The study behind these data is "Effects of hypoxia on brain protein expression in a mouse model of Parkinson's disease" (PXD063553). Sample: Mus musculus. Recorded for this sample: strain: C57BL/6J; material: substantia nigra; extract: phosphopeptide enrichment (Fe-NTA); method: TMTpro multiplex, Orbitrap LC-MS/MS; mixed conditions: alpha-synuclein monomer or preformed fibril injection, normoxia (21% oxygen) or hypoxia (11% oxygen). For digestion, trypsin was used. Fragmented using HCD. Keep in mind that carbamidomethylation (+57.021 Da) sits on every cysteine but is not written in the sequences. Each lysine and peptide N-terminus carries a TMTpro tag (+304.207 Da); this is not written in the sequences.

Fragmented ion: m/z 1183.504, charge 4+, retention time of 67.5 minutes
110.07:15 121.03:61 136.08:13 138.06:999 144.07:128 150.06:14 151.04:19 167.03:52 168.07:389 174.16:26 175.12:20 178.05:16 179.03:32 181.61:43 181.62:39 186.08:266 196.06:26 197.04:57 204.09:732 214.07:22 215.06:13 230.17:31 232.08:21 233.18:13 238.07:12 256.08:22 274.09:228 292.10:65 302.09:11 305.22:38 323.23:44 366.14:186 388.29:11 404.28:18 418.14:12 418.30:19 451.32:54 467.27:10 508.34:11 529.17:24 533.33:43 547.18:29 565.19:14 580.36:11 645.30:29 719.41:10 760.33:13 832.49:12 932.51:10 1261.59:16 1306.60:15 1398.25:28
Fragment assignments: none
Candidates: no confident match